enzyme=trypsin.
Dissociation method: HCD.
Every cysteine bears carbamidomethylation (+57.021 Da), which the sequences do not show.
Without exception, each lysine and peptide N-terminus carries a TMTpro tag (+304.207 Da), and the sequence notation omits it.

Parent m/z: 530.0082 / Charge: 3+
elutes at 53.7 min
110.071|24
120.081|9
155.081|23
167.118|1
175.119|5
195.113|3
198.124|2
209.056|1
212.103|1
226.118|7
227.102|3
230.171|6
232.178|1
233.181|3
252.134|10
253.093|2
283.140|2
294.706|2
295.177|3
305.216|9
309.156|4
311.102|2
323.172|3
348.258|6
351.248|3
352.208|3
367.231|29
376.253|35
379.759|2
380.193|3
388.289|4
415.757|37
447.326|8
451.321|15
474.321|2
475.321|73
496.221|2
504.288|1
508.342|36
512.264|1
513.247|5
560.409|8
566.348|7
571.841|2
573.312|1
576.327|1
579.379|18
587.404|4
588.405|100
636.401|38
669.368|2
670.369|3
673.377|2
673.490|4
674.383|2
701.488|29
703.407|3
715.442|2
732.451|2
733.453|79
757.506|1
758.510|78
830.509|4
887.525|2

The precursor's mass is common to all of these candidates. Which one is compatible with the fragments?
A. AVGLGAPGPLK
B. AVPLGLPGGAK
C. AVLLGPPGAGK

Candidate C. Matches among the b and y ions: 3 for A, 7 for B and 14 for C.

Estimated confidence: 99%
Fragment annotation:
GP internal 155.081
PP-CO internal 167.118
PP internal 195.113
PGA internal 226.118
GPP internal 252.134
PGAG internal 283.140
cleaved tag 305.216
GPPG internal 309.156
PPGA internal 323.172
a1 348.258
y5 2+ 367.231
b1 376.253
PPGAG internal 380.193
y6 2+ 415.757
a2 447.326
y1 451.321
b2 475.321
y2 508.342
a3 560.409
y3 579.379
b3 588.405
y4 636.401
a4 673.490
b4 701.488
y5 733.453
b5 758.510
y6 830.509
y7 887.525